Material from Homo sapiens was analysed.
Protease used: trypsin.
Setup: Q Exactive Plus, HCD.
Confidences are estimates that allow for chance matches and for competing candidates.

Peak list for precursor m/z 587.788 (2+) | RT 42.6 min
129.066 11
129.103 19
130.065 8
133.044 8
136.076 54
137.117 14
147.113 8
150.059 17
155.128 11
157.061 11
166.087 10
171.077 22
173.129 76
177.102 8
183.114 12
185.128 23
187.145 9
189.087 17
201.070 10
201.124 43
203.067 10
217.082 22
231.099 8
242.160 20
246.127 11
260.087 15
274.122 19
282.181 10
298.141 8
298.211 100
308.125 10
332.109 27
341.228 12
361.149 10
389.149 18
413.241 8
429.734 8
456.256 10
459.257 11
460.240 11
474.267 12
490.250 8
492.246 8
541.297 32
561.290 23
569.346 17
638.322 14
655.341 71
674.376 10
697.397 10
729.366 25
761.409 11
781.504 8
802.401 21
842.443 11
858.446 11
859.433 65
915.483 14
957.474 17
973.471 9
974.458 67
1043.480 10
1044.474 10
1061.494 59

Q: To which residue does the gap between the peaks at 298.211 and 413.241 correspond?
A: The gap is 115.030, which matches aspartate (D), residue mass 115.027.

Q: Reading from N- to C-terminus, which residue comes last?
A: R, that is, arginine.

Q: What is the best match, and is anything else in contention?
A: LSDGFNGADLR[Label:13C(6)15N(4)] (99%)

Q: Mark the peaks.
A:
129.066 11 int. GA
129.103 19 n/a
130.065 8 n/a
133.044 8 n/a
136.076 54 n/a
137.117 14 n/a
147.113 8 n/a
150.059 17 n/a
155.128 11 n/a
157.061 11 n/a
166.087 10 n/a
171.077 22 n/a
173.129 76 a2
177.102 8 n/a
183.114 12 b2-H2O
185.128 23 y1
187.145 9 n/a
189.087 17 n/a
201.070 10 n/a
201.124 43 b2
203.067 10 int. SD
217.082 22 n/a
231.099 8 n/a
242.160 20 n/a
246.127 11 n/a
260.087 15 int. SDG
274.122 19 n/a
282.181 10 n/a
298.141 8 b3-H2O
298.211 100 y2
308.125 10 n/a
332.109 27 n/a
341.228 12 n/a
361.149 10 n/a
389.149 18 n/a
413.241 8 y3
429.734 8 n/a
456.256 10 n/a
459.257 11 n/a
460.240 11 n/a
474.267 12 n/a
490.250 8 n/a
492.246 8 n/a
541.297 32 y5
561.290 23 n/a
569.346 17 n/a
638.322 14 n/a
655.341 71 y6
674.376 10 n/a
697.397 10 n/a
729.366 25 n/a
761.409 11 n/a
781.504 8 n/a
802.401 21 n/a
842.443 11 n/a
858.446 11 n/a
859.433 65 y8
915.483 14 n/a
957.474 17 n/a
973.471 9 n/a
974.458 67 y9
1043.480 10 y10-H2O
1044.474 10 y10-NH3
1061.494 59 y10

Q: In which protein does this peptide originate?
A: 26S proteasome regulatory subunit 10B (PSMC6, P62333), residues 334 to 344.

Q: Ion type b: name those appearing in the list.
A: b2.

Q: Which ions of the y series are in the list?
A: y1, y2, y3, y5, y6, y8, y9 and y10.

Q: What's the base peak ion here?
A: That's y2 at m/z 298.211, in other words the last 2 residues (LR), charge 1+.